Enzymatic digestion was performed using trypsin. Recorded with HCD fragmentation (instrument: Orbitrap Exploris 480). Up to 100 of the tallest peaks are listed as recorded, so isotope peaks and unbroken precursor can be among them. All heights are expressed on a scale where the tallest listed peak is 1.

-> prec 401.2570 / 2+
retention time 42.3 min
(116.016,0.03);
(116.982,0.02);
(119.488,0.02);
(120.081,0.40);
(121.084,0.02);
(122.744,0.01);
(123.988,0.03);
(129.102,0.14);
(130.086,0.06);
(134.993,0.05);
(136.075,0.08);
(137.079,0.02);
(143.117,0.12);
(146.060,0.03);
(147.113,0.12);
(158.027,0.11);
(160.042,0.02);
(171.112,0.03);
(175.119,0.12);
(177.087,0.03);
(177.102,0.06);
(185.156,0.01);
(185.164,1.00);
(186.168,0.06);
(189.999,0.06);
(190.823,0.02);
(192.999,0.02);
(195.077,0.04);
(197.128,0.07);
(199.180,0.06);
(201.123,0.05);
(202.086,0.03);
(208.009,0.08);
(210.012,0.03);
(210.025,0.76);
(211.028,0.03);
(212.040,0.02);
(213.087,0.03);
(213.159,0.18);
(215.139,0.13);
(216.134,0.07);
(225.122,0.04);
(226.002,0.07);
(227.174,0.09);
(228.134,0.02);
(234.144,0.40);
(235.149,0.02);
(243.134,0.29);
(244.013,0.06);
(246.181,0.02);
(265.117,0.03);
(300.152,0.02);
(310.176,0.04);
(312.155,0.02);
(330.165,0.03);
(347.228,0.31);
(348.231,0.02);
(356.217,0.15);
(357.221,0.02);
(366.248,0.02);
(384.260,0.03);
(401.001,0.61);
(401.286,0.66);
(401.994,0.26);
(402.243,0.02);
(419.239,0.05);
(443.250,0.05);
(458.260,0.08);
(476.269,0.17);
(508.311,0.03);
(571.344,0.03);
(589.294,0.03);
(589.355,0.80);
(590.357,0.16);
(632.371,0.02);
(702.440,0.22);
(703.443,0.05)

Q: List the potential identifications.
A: VILELSK
Confidence: near certain

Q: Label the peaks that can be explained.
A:
185.164: a2
589.355: y5
234.144: y2
347.228: y3
243.134: int(LE)
702.440: y6
213.159: b2
476.269: y4
590.357: y5 iso1
356.217: int(ILE)
129.102: y1-18
215.139: int(LE-28)
147.113: y1
227.174: int(IL)
458.260: y4-18
216.134: y2-18
130.086: y1-17
199.180: int(IL-28)
186.168: a2 iso1
443.250: int(LELS)
201.123: int(LS)
703.443: y6 iso1
225.122: int(LE-18)
571.344: y5-18
330.165: int(ELS)
348.231: y3 iso1
235.149: y2 iso1
312.155: int(ELS-18)
357.221: int(ILE) iso1

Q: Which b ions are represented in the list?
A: b2.

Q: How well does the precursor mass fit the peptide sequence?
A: The calculated m/z is 401.2577, so the error is -1.6 ppm.